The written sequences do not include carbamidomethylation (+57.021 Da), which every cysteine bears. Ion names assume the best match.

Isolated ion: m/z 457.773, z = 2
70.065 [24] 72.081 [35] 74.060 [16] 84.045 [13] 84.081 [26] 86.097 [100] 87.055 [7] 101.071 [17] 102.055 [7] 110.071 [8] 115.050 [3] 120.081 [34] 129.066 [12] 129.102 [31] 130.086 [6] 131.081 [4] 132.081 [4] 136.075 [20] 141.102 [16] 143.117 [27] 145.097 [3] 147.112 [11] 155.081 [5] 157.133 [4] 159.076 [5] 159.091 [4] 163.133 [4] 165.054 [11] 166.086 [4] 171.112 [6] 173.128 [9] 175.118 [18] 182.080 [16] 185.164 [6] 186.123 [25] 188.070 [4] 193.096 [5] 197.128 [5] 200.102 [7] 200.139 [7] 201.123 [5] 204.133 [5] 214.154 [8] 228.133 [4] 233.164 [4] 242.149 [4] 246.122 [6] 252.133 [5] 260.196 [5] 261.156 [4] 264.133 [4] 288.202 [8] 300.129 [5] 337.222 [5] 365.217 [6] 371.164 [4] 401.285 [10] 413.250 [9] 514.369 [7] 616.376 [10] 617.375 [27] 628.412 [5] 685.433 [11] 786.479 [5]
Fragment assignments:
ion	m/z
y1 +R	175.12
y2 +L	288.20
y3 +L	401.29
y4 +L	514.37
y5 +N	628.41
y6 +G	685.43
y7 +T	786.48
b2 +AG	129.07
y8-H2O^2	413.25
a2	101.07
T immonium	74.06
L/I immonium	86.10
N immonium	87.06
Possible identities: {"AGTGNLLLR": "95%"}
Modifications: none | Calculated mass: 913.5345 Da | Explained intensity: 30% | Neutral mass: 913.531 Da

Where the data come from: Recorded for this sample: material: liver. The protein sample was treated with trypsin for digestion. Acquired with HCD fragmentation.